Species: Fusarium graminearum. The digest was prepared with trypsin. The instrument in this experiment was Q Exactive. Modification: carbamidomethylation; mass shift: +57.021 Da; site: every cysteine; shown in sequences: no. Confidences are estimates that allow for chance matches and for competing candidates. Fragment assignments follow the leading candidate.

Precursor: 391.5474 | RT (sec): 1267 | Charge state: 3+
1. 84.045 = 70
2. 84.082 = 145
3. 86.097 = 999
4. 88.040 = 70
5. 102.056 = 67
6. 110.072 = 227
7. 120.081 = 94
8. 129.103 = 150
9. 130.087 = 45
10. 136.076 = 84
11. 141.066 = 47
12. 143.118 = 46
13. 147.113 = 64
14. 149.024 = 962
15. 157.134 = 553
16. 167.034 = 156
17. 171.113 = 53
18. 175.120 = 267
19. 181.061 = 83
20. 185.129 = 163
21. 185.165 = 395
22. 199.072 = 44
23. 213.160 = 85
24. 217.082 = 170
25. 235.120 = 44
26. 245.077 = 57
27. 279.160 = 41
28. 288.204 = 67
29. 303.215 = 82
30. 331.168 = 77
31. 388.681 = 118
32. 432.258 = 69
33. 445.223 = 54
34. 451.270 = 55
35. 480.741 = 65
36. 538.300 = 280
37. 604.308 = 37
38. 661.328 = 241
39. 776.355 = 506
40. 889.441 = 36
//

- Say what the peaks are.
  84.045 = Imm-E-18, 84.082 = Imm-K-17, 86.097 = Imm-L/I, 88.040 = Imm-D, 102.056 = Imm-E, 157.134 = internal IA-28, 175.120 = y1, 185.129 = internal IA, 185.165 = a2, 213.160 = b2, 217.082 = internal DE-28, 245.077 = internal DE, 303.215 = y2, 331.168 = y6^2, 388.681 = y7^2, 432.258 = y3, 445.223 = y8^2, 480.741 = y9^2, 604.308 = y5, 661.328 = y6, 776.355 = y7, 889.441 = y8

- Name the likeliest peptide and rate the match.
  VIAIDGGDEKR - 99%

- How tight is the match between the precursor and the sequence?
  The expected m/z is 391.5472, making the error +0.6 ppm.

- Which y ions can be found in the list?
  y1, y2, y3, y5, y6, y7, y8 and y9.

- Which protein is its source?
  alcohol dehydrogenase (FUG_LOCUS580782, A0A2H3HPP6, Gibberella zeae), residues 209 to 219.